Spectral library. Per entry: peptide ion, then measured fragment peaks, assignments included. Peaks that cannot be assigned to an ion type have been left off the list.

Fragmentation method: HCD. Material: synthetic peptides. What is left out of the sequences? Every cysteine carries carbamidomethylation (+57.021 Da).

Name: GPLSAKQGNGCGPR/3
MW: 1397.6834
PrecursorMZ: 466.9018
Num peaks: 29
127.087 90 a2
133.043 34 imm(C(cam))
155.082 100 b2
158.093 11 y1-17
175.119 25 y1
200.140 17 int(AK)
240.171 8 a3
268.166 8 b3
287.173 7 int(SAK)
329.193 21 y3
447.896 7 y13(3+)
478.724 15 y9-17(2+)
487.236 47 y9(2+)
489.224 11 y4
514.238 9 y10-17(2+)
522.756 28 y10(2+)
546.246 32 y5
557.270 8 y11-18(2+)
557.759 26 y11-17(2+)
566.271 79 y11(2+)
613.809 8 y12-18(2+)
614.304 15 y12-17(2+)
622.813 47 y12(2+)
660.289 12 y6
700.281 7 y7-17
717.311 76 y7
828.343 22 y8-17
845.369 74 y8
973.467 8 y9
Conf.: 99%

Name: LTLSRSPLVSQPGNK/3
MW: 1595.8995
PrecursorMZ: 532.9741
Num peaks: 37
129.103 10 y1-18
130.087 2 y1-17
147.113 5 y1
187.144 40 a2
197.129 6 b2-18
215.139 23 b2
216.098 7 int(SQ)
226.119 3 int(QP)
244.129 3 y2-17
261.156 8 y2
269.125 9 int(PGN)
310.212 4 b3-18
318.177 5 y3
369.218 4 b7-18(2+)
378.226 4 b7(2+)
397.221 7 y4-18
398.203 13 y4-17
415.230 100 y4
425.764 2 b8-18(2+)
434.768 2 b8(2+)
526.261 7 y5-17
543.289 3 y5
630.320 33 y6
635.350 27 y12(2+)
640.379 5 b12(2+)
658.388 6 b6
682.887 6 y13-18(2+)
683.382 8 y13-17(2+)
691.892 94 y13(2+)
729.389 18 y7
733.410 6 y14-18(2+)
733.907 8 y14-17(2+)
742.416 59 y14(2+)
755.442 7 b7
842.469 2 y8
868.526 23 b8
967.598 4 b9
Conf.: 99%

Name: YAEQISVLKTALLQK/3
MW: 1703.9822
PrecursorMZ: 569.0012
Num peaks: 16
129.102 28 y1-18
136.076 78 imm(Y)
147.113 14 y1
201.123 9 int(IS)
207.113 52 a2
235.108 35 b2
242.150 16 int(QI)
258.107 7 int(EQ)
550.863 17 y10(2+)
607.399 13 y11(2+)
662.921 10 y12-17(2+)
671.424 29 y12(2+)
673.418 7 y6
726.945 17 y13-18(2+)
735.949 100 y13(2+)
771.469 72 y14(2+)
Conf.: 99%